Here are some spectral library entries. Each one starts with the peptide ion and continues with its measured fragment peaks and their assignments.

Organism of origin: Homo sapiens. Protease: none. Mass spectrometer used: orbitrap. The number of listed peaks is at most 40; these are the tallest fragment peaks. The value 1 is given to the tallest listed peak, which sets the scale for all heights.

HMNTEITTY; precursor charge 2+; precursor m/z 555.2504
84.045 (0.015) E-H2O immonium
84.081 (0.054)
86.097 (0.139) L/I immonium
102.055 (0.018) E immonium
110.072 (0.067) H immonium
120.081 (0.048)
129.102 (0.067)
136.075 (0.117) Y immonium
165.055 (0.039)
175.107 (0.010)
182.081 (0.081) y1
185.091 (0.017)
189.123 (0.011)
203.102 (0.013)
226.118 (0.011)
265.119 (0.011) y2-H2O
269.106 (0.030) b2
283.129 (0.043) y2
323.184 (0.014)
348.155 (0.023)
484.198 (0.011) b4
511.286 (0.017)
595.230 (0.015) b5-H2O
613.237 (0.087) b5
628.328 (0.025)
698.326 (0.012) a6
726.324 (0.032) b6
741.413 (0.038)
809.362 (0.026) b7-H2O
810.353 (0.011)
882.472 (0.015)
904.480 (0.033)
921.504 (0.018)
953.515 (0.018)
992.580 (0.037)
1038.583 (0.084)
1050.567 (0.020)
1092.597 (0.143)
1109.621 (1.000)
Estimated probability: 99%